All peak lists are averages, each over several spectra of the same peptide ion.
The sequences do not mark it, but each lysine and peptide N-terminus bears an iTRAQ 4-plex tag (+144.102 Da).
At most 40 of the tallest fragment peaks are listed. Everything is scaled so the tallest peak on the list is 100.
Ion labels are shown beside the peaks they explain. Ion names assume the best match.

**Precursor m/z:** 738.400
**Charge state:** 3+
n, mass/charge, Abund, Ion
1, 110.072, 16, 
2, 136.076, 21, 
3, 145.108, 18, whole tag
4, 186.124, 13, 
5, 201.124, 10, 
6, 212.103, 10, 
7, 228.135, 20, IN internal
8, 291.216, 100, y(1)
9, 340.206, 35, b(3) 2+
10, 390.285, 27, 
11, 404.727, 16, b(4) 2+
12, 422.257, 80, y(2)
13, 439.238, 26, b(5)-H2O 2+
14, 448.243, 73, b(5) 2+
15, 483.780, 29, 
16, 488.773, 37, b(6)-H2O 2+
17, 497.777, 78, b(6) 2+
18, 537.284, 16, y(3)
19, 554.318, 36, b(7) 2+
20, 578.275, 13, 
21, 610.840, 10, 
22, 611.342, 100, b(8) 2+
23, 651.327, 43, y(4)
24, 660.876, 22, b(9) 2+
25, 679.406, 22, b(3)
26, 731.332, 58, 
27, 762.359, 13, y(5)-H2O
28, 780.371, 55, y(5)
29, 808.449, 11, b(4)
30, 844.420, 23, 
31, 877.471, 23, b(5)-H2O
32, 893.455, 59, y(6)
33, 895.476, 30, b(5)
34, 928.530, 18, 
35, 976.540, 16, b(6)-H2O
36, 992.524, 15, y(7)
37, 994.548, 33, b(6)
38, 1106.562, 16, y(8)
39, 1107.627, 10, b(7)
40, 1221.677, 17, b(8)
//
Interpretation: KFDESVINVLENDMK (prob. 99%)
Molecular formula: C89[13C]9H161N22[15N]3O30S | Intensity explained: 80% | Bonds covered: 12 of 14

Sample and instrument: Sample source (organism): Plasmodium falciparum. Spectra were acquired by HCD fragmentation.